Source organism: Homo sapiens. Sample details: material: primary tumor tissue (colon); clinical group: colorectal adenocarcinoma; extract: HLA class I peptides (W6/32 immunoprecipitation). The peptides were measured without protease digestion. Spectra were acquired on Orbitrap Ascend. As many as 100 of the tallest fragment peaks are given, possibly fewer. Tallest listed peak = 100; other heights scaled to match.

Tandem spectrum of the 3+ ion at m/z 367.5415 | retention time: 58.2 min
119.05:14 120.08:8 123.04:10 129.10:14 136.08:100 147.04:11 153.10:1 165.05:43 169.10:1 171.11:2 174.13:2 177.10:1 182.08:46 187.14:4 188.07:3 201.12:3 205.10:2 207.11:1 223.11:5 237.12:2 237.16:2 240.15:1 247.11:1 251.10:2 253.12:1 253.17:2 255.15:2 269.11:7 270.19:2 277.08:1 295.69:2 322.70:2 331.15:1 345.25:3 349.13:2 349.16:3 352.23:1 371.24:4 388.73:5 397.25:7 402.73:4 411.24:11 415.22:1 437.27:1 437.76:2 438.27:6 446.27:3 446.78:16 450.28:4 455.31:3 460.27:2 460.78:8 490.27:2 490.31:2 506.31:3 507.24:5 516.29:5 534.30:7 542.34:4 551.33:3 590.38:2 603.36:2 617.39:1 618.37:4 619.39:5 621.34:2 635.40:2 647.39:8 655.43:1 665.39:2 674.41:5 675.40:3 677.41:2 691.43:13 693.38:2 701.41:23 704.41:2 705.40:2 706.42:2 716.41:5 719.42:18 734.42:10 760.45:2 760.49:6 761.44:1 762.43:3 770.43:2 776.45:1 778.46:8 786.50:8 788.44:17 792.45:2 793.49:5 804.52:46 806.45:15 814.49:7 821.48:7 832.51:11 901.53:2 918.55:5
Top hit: GKLRYTLSY
Est. probability: 0.99
Next best: none in contention
Modified residues: none | Formula: C51H81N13O14 | Intensity explained: 43% | Cleavages seen: 5 of 8 | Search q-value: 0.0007 | Source protein: Basement membrane-specific heparan sulfate proteoglycan core protein (HSPG2, P98160) | Location: 1413-1421 | Species: Homo sapiens | Neutral mass: 1099.603 Da | Stretches of unproven order: G1-R4
Peak assignments: y(1) (182.08); y(2) (269.11); b(4) (455.31); b(5) (618.37); b(6) (719.42); b(7) (832.51); b(8)^2+ (460.27); y(2)-H2O (251.10); b(2)-NH3 (169.10); b(6)-H2O (701.41); b(7)-H2O (814.49); b(8)-H2O (901.53); a(5) (590.38); a(6) (691.43); a(7) (804.52); int. LRYT (534.30); imm(Y) (136.08)